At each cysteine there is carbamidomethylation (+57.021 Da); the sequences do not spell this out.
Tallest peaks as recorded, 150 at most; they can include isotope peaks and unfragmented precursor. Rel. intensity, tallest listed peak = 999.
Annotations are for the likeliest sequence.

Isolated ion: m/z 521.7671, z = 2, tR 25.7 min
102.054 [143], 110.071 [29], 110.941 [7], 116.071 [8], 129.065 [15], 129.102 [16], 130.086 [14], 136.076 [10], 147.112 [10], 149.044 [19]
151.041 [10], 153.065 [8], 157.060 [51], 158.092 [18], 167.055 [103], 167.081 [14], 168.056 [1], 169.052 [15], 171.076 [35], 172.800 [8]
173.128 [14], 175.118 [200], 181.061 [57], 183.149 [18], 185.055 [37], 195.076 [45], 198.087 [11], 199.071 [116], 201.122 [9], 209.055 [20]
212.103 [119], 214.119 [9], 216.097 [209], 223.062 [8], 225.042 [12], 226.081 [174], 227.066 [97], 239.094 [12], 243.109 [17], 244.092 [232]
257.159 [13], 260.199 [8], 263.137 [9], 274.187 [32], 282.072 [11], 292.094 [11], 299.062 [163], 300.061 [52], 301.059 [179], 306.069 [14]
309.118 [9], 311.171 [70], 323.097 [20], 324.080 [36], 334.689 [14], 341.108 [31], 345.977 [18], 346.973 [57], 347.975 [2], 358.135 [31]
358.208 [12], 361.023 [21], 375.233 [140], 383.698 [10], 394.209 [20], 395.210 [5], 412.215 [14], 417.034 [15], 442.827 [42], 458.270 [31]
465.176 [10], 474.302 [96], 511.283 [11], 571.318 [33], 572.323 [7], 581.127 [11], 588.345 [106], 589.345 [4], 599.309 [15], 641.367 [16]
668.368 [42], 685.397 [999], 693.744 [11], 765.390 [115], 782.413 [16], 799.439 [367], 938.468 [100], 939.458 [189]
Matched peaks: 175.12 y1, 274.19 y2, 375.23 y3, 474.30 y4, 588.35 y5, 685.40 y6, 799.44 y7, 244.09 b2, 358.14 b3, 158.09 y1-17, 257.16 y2-17, 358.21 y3-17, 571.32 y5-17, 668.37 y6-17, 334.69 y6-17^2, 782.41 y7-17, 226.08 b2-18, 227.07 b2-17, 341.11 b3-17, 216.10 a2, 173.13 int. VT-28, 201.12 int. VT, 212.10 int. NP, 214.12 int. NV, 311.17 int. PNV, 412.22 int. PNVT, 511.28 int. PNVTV, 102.05 immonium E, 572.32 y5-17 13C, 589.35 y5 13C
Best match: NENPNVTVR - 0.99
PTMs: none
Formula: C42H71N15O16
Precursor mass error: -0.6 ppm
Explained intensity: 63%
Backbone bonds with an ion: 7 of 8
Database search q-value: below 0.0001
From protein: BIG2 domain-containing protein (HMPREF9195_00010, A0AA87TFW0)
Observed mass: 1041.520 Da
Order taken from the database: N1-E2

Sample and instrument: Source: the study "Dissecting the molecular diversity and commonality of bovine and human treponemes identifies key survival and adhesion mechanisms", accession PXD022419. Conditions of this sample: material: cell pellet. For digestion, trypsin was used. Acquired on Q Exactive.